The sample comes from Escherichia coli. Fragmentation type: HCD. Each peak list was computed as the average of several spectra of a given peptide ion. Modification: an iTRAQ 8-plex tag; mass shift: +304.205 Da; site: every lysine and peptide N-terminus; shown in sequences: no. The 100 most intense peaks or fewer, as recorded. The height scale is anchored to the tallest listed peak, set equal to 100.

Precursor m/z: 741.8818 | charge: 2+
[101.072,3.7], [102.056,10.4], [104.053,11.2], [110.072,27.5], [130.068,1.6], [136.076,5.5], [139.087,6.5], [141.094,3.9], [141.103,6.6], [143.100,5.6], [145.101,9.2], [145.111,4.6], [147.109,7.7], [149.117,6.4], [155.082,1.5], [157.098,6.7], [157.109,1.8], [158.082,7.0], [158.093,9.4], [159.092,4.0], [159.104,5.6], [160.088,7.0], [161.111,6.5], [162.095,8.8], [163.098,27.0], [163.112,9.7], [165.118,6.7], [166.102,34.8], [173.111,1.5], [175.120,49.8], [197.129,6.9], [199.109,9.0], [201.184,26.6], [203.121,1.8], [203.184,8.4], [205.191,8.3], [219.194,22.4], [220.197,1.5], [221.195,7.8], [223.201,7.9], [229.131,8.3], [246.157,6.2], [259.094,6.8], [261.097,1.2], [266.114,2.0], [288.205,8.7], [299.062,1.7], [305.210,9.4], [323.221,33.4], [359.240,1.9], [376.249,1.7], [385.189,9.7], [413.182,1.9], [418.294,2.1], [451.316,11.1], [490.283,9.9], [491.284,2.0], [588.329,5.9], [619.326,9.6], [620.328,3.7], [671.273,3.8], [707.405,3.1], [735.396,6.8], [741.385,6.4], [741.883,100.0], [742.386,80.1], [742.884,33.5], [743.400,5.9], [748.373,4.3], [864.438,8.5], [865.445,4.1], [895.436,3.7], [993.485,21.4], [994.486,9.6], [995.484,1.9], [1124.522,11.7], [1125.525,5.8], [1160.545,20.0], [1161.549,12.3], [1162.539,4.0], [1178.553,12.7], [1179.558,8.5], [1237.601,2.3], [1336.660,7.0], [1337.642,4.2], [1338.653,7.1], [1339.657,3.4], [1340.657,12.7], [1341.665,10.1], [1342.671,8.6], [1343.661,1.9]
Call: Q[-17.0265]ATFEEMIAR
Confidence: very high
Formula: C58[13C]7H103N16[15N]O20S; Share of listed intensity explained: 45%; Cleavages seen: 7 of 9; From protein: Large ribosomal subunit protein uL13 (rplM, P0AA10); Residues: 86-95; Species: Escherichia coli; Order taken from the database: Q1-T3
Labelled peaks: 741.883 is prec^2, 742.386 is prec^2 13C, 175.120 is y1, 742.884 is prec^2 13C2, 993.485 is b6, 1124.522 is b7, 104.053 is imm(M), 102.056 is imm(E), 490.283 is y4, 619.326 is y5, 994.486 is b6 13C, 305.210 is cleaved tag, 158.093 is y1-NH3, 864.438 is b5, 229.131 is y2-NH3, 735.396 is b4, 246.157 is y2, 588.329 is b3, 1125.525 is b7 13C, 748.373 is y6, 865.445 is b5 13C, 895.436 is y7, 620.328 is y5 13C, 707.405 is a4, 1237.601 is b8, 491.284 is y4 13C, 995.484 is b6 13C2, 359.240 is y3, 157.109 is y1-H2O